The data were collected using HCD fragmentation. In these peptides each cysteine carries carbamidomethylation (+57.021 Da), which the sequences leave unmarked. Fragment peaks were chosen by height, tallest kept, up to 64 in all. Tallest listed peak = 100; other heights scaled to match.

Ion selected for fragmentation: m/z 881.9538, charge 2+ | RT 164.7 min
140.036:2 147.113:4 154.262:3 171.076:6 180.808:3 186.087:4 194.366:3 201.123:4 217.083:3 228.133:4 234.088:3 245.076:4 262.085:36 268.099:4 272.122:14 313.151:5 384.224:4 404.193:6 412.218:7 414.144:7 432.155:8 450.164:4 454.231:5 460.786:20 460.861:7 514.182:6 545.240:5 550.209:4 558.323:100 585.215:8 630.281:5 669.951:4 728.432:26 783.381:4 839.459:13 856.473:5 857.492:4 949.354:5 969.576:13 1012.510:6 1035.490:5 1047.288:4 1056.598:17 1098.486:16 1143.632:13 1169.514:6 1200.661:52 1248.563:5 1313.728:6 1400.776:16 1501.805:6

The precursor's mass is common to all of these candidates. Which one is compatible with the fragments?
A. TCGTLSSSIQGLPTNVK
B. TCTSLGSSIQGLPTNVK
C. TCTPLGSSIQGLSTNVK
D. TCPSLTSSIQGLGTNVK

Candidate B. Series b and y, matched ions: 10 for A, 14 for B, 5 for C and 3 for D.

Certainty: very high, 99%
Annotation: 147.11 y1; 558.32 y5; 728.43 y7; 856.47 y8; 969.58 y9; 1056.60 y10; 1143.63 y11; 1200.66 y12; 1313.73 y13; 1400.78 y14; 1501.81 y15; 262.09 b2; 450.16 b4; 1035.49 b10; 839.46 y8-NH3; 432.16 b4-H2O; 545.24 b5-H2O; 234.09 a2; 186.09 int. QG; 201.12 int. SL; 313.15 int. PTN; 412.22 int. PTNV